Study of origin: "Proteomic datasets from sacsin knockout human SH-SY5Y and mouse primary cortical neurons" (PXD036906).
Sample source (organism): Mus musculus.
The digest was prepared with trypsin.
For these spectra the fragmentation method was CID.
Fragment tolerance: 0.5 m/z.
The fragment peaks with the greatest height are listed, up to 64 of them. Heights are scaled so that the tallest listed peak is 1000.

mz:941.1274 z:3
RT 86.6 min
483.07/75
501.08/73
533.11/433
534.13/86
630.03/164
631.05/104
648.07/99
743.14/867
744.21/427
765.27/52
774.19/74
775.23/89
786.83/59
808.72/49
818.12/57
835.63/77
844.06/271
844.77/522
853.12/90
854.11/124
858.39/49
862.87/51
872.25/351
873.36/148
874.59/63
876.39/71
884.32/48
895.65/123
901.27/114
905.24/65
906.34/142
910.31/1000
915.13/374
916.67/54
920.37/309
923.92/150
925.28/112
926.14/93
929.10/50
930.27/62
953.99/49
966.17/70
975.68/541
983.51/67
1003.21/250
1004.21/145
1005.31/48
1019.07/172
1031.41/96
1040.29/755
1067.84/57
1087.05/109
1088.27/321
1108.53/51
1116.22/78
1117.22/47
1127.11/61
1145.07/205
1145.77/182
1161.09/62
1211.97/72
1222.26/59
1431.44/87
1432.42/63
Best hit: (ac)-AASQTFPLGPTHEPASALMEPLPC(cam)TR (high)
Formula: C123H193N33O39S2
Precursor error: +1.0 ppm
Share of listed intensity explained: 65%
Cleavages seen: 11 of 25
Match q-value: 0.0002
Organism: Mus musculus
Observed mass: 2820.360 Da
Order not fixed by the main ion series: A1-T5, P7-L8, T11-A17, P23-R26
Fragment ions:
483.07: b5-H2O
501.08: b5
533.11: y4
534.13: y4 M+1
630.03: b6-H2O
648.07: b6
743.14: y6
744.21: y6 M+1
765.27: b15-H2O++
808.72: b16-H2O++
853.12: b17++
858.39: b8
872.25: y7
873.36: y7 M+1
901.27: b18-NH3++ or b18-H2O++
905.24: y16++
910.31: b18++
915.13: b9
953.99: y17++
975.68: b19++
1003.21: y8
1004.21: y8 M+1
1031.41: b20-NH3++ or b20-H2O++
1040.29: b20++
1088.27: b21++
1116.22: y9
1117.22: y9 M+1
1145.07: b22++
1161.09: y21++